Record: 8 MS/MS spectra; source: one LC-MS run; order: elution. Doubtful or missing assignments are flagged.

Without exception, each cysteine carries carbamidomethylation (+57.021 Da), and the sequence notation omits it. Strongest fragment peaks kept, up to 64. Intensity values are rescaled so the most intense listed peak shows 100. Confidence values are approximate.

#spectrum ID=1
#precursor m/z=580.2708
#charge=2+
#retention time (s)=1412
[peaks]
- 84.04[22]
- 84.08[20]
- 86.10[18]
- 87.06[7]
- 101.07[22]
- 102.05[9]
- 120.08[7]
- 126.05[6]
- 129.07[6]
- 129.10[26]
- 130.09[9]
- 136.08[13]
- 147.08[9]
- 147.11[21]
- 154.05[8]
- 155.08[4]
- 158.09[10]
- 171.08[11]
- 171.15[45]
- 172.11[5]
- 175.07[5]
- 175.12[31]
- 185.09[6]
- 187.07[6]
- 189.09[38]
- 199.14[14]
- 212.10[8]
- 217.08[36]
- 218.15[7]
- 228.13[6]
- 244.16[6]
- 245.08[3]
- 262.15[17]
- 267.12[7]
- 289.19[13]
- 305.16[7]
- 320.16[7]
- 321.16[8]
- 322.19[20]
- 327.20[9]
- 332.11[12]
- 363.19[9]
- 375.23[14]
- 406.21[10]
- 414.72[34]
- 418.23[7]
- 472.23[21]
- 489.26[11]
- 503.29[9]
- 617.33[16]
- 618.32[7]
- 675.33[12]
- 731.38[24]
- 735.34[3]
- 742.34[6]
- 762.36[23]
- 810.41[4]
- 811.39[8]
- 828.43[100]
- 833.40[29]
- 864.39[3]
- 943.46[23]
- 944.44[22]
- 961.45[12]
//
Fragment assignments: 84.04: E-H2O immonium | 84.08: K-NH3 immonium | 87.06: N immonium | 102.05: E immonium | 120.08: F immonium | 129.10: y(1)-H2O | 130.09: y(1)-NH3 | 147.08: a(2) | 147.11: y(1) | 175.07: b(2) | 363.19: y(3) | 810.41: y(7)
Possible peptides: {"SSSSSNFVSEK isolated at M+1": 0.45, "something else": 0.55}

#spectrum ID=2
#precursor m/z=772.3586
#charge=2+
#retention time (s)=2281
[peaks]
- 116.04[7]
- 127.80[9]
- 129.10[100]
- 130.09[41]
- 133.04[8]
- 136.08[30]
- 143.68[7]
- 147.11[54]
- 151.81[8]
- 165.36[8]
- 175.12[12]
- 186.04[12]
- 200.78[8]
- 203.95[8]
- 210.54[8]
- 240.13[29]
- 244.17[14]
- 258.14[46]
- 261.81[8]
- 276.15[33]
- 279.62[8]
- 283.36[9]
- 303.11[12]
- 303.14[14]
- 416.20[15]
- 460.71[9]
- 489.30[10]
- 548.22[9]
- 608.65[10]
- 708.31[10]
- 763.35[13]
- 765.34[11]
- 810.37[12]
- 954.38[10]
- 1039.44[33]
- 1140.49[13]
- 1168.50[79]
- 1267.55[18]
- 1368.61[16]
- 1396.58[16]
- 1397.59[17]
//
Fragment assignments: 129.10: y(1)-H2O | 130.09: y(1)-NH3 | 133.04: C(cam) immonium | 136.08: Y immonium | 147.11: y(1) | 258.14: y(2)-H2O | 276.15: y(2) | 303.14: b(2)-NH3 | 708.31: b(5) | 763.35: parent-NH3^2+ | 1039.44: b(8) | 1140.49: a(9) | 1168.50: b(9) | 1267.55: b(10) | 1368.61: a(11) | 1396.58: b(11) | 1397.59: b(11) 13C
Possible peptides: {"YRVCETTEEVEK isolated at M+1": 0.90}
Modified residues: only the fixed ones | Monoisotopic mass: 1541.7032 Da | Order taken from the database: Y1-E5, T6-E8

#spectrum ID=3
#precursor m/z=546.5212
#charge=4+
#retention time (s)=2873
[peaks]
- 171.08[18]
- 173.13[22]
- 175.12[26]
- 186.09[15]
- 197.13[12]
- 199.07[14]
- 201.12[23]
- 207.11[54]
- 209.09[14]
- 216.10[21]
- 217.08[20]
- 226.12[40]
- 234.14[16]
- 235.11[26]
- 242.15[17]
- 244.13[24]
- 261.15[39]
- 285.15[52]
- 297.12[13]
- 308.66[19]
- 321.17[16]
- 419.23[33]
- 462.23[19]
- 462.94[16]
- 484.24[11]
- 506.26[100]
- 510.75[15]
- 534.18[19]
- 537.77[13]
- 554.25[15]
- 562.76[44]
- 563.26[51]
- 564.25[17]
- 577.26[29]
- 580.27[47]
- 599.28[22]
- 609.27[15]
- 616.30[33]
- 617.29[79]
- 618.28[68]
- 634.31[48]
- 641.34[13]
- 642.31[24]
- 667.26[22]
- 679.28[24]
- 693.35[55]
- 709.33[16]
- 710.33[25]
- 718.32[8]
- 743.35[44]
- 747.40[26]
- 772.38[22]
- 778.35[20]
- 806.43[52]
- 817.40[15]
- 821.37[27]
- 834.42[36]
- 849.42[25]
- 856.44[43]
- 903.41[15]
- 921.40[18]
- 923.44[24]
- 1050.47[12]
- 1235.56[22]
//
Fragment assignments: 244.13: y(2)-NH3 | 261.15: y(2) | 308.66: y(6)-H2O^2+ | 419.23: y(4) | 462.23: b(4) | 506.26: y(5) | 554.25: b(10)^2+ | 577.26: b(5) | 609.27: b(11)-H2O^2+ | 616.30: y(6)-H2O | 617.29: y(6)-NH3 | 618.28: b(11)^2+ | 634.31: y(6) | 709.33: b(13)-H2O^2+ | 747.40: y(7) | 817.40: y(8)-NH3 | 834.42: y(8) | 903.41: b(8)-H2O | 1050.47: b(9) | 1235.56: b(11)
Possible peptides: {"ADKFDKESEGQISLQSGTNK isolated at M+1": 0.99}
Modified residues: none | Monoisotopic mass: 2181.0550 Da | Organism: Mytilus edulis | Order taken from the database: A1-F4, K6-E9, G17-T18, N19-K20

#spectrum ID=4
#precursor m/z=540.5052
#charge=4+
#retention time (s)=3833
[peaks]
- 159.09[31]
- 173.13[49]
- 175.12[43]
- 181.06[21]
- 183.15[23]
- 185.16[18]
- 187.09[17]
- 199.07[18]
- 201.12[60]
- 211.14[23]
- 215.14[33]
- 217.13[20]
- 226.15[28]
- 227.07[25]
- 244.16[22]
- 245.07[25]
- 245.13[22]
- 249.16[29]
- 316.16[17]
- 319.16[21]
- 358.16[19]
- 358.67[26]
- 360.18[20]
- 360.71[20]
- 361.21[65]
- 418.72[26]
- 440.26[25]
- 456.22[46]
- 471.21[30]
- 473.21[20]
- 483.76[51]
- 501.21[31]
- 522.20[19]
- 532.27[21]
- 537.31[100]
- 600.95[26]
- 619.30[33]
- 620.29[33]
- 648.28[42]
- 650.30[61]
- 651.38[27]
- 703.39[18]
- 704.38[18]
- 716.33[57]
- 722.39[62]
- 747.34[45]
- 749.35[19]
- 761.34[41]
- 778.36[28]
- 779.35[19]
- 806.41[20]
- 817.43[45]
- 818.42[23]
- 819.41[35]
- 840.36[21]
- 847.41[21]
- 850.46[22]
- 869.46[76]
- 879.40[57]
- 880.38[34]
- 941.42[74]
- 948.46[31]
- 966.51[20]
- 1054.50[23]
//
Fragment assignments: 227.07: b(2)-H2O | 245.07: b(2) | 319.16: y(3) | 358.16: b(3) | 456.22: y(4) | 471.21: y(8)^2+ | 501.21: internal-PKDC | 522.20: internal-DCFV | 600.95: y(15)^3+ | 648.28: internal-PKDCF | 650.30: y(6) | 747.34: internal-PKDCFV | 761.34: y(7)-NH3 | 778.36: y(7) | 779.35: y(13)-H2O^2+ | 840.36: b(7)-H2O | 941.42: y(8) | 948.46: y(16)-H2O^2+ | 1054.50: y(9)
Possible peptides: {"EDIPKDCFVIYQGHHGDK isolated at M+1": 0.90}
Modified residues: only the fixed ones | Monoisotopic mass: 2156.9949 Da | Order taken from the database: E1-D2, P4-V9, G13-H14, G16-K18

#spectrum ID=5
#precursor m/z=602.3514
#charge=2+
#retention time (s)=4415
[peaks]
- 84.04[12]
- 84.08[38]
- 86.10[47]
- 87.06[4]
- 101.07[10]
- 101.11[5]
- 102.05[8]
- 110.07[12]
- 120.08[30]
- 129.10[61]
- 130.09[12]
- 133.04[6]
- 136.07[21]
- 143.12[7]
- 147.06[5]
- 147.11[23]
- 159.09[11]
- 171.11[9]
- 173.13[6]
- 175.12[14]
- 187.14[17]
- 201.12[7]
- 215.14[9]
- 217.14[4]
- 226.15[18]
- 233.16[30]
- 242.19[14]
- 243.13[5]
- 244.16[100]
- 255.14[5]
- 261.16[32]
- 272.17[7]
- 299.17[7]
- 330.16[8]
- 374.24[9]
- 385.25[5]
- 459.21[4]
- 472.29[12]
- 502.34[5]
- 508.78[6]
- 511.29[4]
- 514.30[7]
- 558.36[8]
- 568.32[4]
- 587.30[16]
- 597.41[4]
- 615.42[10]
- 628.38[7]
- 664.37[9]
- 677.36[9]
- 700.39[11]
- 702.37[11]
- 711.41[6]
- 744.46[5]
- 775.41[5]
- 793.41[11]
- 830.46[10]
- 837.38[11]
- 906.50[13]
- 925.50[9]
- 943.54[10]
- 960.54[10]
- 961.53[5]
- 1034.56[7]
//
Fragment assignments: 84.04: E-H2O immonium | 84.08: K-NH3 immonium | 86.10: L/I immonium | 101.11: K immonium | 102.05: E immonium | 120.08: F immonium | 129.10: y(1)-H2O | 130.09: y(1)-NH3 | 147.11: y(1) | 215.14: internal-LE-CO | 226.15: y(2)-H2O | 233.16: a(2) | 242.19: internal-LK | 243.13: internal-LE | 244.16: y(2) | 261.16: b(2) | 374.24: b(3) | 459.21: internal-LETD | 502.34: b(4) | 597.41: b(5)-H2O | 615.42: b(5) | 702.37: y(6) | 744.46: b(6) | 830.46: y(7) | 943.54: y(8) | 960.54: b(8)
Possible peptides: {"LFLKLETDPK": 0.75, "something else": 0.25}

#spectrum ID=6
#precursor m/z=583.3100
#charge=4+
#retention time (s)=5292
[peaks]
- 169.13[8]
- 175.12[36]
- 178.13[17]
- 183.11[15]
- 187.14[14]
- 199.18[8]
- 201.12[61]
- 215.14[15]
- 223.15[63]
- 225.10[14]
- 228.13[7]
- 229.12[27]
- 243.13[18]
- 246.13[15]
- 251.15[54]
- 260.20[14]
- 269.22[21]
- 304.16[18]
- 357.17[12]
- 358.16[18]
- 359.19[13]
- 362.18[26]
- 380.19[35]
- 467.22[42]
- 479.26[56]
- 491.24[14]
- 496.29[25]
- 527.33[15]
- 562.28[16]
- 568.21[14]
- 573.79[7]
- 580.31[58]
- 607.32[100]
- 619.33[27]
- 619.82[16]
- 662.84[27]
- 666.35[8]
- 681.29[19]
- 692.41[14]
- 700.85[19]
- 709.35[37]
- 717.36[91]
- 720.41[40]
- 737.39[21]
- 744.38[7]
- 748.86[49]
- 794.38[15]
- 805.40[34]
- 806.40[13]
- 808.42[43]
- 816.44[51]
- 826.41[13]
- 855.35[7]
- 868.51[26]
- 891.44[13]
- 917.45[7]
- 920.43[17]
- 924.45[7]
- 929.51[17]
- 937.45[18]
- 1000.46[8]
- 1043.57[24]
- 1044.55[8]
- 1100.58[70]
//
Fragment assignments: 175.12: y(1) | 201.12: internal-EV-CO | 215.14: internal-IE-CO | 223.15: a(2) | 225.10: internal-SH | 228.13: internal-VQ | 229.12: internal-EV | 243.13: internal-IE | 251.15: b(2) | 304.16: y(2) | 357.17: internal-EVQ | 359.19: y(5)^2+ | 362.18: b(3)-H2O | 380.19: b(3) | 467.22: y(3) | 479.26: b(4) | 580.31: y(4) | 607.32: b(5) | 619.33: y(10)^2+ | 662.84: y(11)^2+ | 700.85: b(13)^2+ | 717.36: y(5) | 720.41: b(6) | 748.86: y(13)^2+ | 805.40: y(14)^2+ | 816.44: y(6) | 917.45: y(16)-NH3^2+ | 929.51: y(7) | 1043.57: y(8) | 1100.58: y(9)
Possible peptides: {"HIEVQIIGDSHGNIVHLYER isolated at M+1": 0.99}
Modified residues: none | Monoisotopic mass: 2328.1975 Da | Organism: Mytilus edulis | Order taken from the database: H1-I2, G8-D9

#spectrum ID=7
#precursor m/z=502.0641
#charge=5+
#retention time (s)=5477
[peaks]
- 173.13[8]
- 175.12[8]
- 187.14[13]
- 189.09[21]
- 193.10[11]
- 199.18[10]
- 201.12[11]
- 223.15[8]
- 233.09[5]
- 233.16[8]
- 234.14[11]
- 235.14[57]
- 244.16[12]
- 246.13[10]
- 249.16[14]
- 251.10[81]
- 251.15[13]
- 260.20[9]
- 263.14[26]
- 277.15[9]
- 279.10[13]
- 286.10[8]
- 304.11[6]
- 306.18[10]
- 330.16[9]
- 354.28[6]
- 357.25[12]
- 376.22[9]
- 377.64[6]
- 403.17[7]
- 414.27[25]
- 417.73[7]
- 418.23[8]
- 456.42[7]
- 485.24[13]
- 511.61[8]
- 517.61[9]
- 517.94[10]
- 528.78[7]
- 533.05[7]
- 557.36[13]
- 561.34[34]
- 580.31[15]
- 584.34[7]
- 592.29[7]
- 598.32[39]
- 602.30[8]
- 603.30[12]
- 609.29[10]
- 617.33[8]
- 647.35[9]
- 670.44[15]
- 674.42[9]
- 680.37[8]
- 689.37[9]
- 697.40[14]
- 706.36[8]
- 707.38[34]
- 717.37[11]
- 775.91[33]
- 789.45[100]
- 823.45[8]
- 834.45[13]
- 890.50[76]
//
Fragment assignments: 189.09: b(2) | 234.14: y(2) | 286.10: b(3)-H2O | 304.11: b(3) | 330.16: internal-SIE | 376.22: internal-VYL | 417.73: y(7)^2+ | 418.23: y(7)^2+ 13C | 485.24: y(4) | 517.61: y(13)^3+ | 517.94: y(13)^3+ 13C | 598.32: y(5) | 647.35: y(16)^3+ | 680.37: y(17)^3+ | 697.40: y(6) | 707.38: y(12)^2+ | 775.91: y(13)^2+ | 823.45: y(14)-H2O^2+ | 834.45: y(7)
Possible peptides: {"STDYVYLIHSIELHHVLHNSK isolated at M+1": 0.99}
Modified residues: none | Monoisotopic mass: 2504.2812 Da | Order taken from the database: S1-T2, Y6-I8, S10-H14, H18-N19, S20-K21

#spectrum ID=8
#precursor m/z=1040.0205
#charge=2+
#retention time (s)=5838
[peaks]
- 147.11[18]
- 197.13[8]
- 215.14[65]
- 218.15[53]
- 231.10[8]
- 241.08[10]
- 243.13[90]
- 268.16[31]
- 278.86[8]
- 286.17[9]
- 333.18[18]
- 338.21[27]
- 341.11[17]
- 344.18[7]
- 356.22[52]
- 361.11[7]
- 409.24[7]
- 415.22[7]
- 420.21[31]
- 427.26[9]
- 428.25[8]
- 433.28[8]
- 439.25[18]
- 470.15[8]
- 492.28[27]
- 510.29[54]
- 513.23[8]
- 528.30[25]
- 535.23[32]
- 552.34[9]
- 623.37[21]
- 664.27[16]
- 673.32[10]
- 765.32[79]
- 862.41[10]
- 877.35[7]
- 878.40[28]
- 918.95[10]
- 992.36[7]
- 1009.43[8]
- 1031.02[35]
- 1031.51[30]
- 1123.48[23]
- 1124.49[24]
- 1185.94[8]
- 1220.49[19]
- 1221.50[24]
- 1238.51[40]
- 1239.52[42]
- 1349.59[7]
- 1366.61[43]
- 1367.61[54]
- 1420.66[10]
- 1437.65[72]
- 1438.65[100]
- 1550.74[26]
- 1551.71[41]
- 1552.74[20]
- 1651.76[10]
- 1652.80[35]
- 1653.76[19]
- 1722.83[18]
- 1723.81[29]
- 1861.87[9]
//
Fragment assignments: 147.11: y(1) | 215.14: a(2) | 218.15: y(2) | 231.10: internal-TE | 243.13: b(2) | 268.16: internal-LAT-H2O | 286.17: internal-LAT | 333.18: y(3) | 338.21: b(3)-H2O | 344.18: internal-ITE | 356.22: b(3) | 361.11: internal-DNM | 409.24: b(4)-H2O | 420.21: y(4) | 427.26: b(4) | 510.29: b(5)-H2O | 528.30: b(5) | 535.23: y(5) | 623.37: b(6)-H2O | 664.27: y(6) | 765.32: y(7) | 878.40: y(8) | 1009.43: y(9) | 1031.02: parent-NH3^2+ | 1123.48: y(10) | 1124.49: y(10) 13C | 1220.49: y(11)-H2O | 1221.50: y(11)-NH3 | 1238.51: y(11) | 1239.52: y(11) 13C | 1349.59: y(12)-NH3 | 1366.61: y(12) | 1367.61: y(12) 13C | 1437.65: y(13) | 1438.65: y(13) 13C | 1550.74: y(14) | 1651.76: y(15) | 1722.83: y(16)
Possible peptides: {"ELLATIAKDNMITEDSDAK isolated at M+1": 0.99}
Modified residues: none | Monoisotopic mass: 2077.0249 Da | Order taken from the database: E1-L2

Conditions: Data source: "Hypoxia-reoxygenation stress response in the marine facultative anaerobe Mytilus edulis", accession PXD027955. Material from Mytilus edulis was analysed. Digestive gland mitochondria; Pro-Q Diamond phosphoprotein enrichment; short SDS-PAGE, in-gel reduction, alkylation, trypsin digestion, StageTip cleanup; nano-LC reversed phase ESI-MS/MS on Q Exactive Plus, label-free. Recorded for this sample: material: digestive gland mitochondria; extract: phosphoprotein enrichment; treatment: hypoxia-reoxygenation (10 min anoxia, 15 min reoxygenation). The proteins had been digested by trypsin.